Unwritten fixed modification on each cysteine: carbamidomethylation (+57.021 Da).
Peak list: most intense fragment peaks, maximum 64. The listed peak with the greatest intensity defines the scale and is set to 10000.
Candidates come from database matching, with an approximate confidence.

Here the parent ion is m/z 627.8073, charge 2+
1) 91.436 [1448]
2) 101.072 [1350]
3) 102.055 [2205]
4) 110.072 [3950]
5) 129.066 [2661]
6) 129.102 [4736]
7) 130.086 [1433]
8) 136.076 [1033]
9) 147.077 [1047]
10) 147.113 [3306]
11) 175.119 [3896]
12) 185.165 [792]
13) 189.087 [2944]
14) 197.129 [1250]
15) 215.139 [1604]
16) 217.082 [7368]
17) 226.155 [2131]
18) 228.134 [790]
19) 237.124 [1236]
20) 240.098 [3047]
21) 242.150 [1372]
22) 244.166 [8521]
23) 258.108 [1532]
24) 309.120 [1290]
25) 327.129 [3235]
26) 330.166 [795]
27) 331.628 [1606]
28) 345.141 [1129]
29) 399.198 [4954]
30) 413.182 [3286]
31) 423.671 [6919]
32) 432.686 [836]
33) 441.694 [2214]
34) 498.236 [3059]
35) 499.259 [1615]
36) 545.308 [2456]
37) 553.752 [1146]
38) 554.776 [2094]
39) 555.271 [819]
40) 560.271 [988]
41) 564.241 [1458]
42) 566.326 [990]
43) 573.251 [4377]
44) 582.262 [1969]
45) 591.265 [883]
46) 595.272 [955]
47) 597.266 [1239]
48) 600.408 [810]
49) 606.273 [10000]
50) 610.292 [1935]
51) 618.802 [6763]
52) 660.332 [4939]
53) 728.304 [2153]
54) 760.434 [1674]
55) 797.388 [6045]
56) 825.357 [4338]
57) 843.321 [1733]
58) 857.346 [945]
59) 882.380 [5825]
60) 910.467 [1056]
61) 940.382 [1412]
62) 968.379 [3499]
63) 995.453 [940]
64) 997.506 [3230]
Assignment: EQSLHDLQER 99%
Modifications: none
Precursor error: +0.0 ppm
Bonds covered: 6 of 9
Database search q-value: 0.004
Source protein: Stromal interaction molecule 1 (Stim1, P70302)
Location: 255-264
Organism: Mus musculus
Labelled peaks: 101.072 (imm Q) | 102.055 (a1) | 110.072 (imm H) | 175.119 (y1) | 240.098 (b2-H2O) | 258.108 (b2) | 327.129 (b3-H2O) | 345.141 (b3) | 399.198 (y6²⁺) | 499.259 (y8²⁺) | 545.308 (y4) | 554.776 (y9-NH3²⁺) | 618.802 (parent-H2O²⁺) | 660.332 (y5) | 797.388 (y6) | 910.467 (y7) | 997.506 (y8)

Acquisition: Sample origin: Mus musculus. Recorded for this sample: strain: B16F10; material: cells; genotype: stable expression of TurboID-MFN2; extract: streptavidin pull-down of biotinylated proteins. The digest was prepared with trypsin. MS/MS on Q Exactive, fragmentation by HCD.